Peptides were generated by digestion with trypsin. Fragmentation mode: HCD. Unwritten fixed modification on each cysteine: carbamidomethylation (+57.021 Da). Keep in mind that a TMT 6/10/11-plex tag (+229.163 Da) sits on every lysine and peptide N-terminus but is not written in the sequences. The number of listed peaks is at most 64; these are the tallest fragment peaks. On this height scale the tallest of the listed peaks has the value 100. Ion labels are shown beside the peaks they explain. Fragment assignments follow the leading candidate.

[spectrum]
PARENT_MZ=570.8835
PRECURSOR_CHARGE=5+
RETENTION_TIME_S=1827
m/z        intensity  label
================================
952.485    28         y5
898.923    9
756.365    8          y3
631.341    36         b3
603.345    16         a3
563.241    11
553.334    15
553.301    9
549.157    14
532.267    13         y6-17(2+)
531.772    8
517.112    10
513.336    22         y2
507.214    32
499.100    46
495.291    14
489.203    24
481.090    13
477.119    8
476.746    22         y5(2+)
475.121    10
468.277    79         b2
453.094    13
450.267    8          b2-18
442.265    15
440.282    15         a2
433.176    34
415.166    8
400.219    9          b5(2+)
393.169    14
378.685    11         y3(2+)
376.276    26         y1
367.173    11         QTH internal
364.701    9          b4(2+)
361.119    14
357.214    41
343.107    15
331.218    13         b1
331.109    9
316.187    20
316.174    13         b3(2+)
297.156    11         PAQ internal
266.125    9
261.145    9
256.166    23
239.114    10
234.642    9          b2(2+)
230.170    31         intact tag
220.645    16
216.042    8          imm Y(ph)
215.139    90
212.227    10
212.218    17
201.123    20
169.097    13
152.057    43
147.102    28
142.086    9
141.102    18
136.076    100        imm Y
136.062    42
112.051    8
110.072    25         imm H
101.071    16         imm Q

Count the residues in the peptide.
The peptide has 19 residues.

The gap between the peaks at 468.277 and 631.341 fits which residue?
With a residue mass of 163.063, tyrosine (Y) matches the gap of 163.064.

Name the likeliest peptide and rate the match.
THYPAQQGEYQTHQPVY(ph)HK
Estimated probability: 0.99